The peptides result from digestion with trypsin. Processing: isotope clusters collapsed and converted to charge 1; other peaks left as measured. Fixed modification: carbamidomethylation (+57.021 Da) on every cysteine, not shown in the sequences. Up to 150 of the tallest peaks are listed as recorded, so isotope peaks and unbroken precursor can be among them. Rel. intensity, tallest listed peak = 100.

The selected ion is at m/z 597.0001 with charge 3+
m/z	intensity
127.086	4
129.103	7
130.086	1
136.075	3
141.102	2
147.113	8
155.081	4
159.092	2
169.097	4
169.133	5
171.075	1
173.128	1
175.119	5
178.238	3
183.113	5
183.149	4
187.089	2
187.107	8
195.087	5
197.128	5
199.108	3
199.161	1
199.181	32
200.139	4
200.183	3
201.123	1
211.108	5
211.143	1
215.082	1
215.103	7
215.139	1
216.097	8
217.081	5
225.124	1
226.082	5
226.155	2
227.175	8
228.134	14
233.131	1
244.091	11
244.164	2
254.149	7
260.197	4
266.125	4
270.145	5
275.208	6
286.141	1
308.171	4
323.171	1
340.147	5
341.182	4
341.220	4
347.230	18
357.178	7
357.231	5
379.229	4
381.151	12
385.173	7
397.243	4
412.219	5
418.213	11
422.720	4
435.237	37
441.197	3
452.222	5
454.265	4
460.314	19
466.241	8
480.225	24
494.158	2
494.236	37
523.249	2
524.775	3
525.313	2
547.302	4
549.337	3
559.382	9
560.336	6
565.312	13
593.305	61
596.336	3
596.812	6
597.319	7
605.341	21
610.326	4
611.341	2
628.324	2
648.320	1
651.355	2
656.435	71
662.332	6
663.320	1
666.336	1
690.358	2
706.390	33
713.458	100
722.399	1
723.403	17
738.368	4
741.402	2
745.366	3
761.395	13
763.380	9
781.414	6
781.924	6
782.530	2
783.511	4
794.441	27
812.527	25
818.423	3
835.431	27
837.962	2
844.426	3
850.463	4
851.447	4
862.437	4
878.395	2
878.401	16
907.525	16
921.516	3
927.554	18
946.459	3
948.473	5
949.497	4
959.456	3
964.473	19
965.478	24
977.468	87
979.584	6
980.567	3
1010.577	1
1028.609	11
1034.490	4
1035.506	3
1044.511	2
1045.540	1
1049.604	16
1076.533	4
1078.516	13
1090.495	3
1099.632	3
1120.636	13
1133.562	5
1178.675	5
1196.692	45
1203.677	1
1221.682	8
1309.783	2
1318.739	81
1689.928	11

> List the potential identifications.
VN(+0.98)AGHIPATDVGPVISIK
Chance of being right: 98%

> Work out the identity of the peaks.
m/z 713.46: y7
m/z 977.47: b10
m/z 656.44: y6
m/z 593.31: b6
m/z 1196.69: y12
m/z 812.53: y8
m/z 480.23: b5
m/z 460.31: y4
m/z 347.23: y3
m/z 927.55: y9
m/z 565.31: a6
m/z 761.40: b8
m/z 381.15: N(+0.98)AGH internal
m/z 244.09: N(+0.98)AG internal
m/z 1689.93: y17
m/z 1028.61: y10
m/z 559.38: y5
m/z 187.11: a2
m/z 147.11: y1
m/z 215.10: b2
m/z 385.17: PATD internal
m/z 254.15: VGP internal
m/z 129.10: y1-H2O
m/z 1178.68: y12-H2O
m/z 183.11: IS-H2O internal
m/z 197.13: PV internal
m/z 217.08: TD internal
m/z 195.09: GH internal
m/z 169.13: PV-CO internal
m/z 270.15: PAT internal
m/z 452.22: a5
m/z 357.23: y7^2
m/z 1133.56: b12
m/z 155.08: GP internal
m/z 260.20: y2
m/z 169.10: PA internal
m/z 308.17: GHI internal
m/z 266.13: AGH internal
m/z 862.44: b9
m/z 127.09: GP-CO internal
m/z 397.24: PVIS internal
m/z 1076.53: b11
m/z 422.72: b9-H2O^2
m/z 183.15: IP-CO internal
m/z 959.46: b10-H2O
m/z 844.43: b9-H2O
m/z 1099.63: y11
m/z 690.36: b7
m/z 1309.78: y13
m/z 141.10: PA-CO internal
m/z 211.14: IP internal
m/z 130.09: y1-NH3
m/z 286.14: b3
m/z 201.12: IS internal
m/z 173.13: IS-CO internal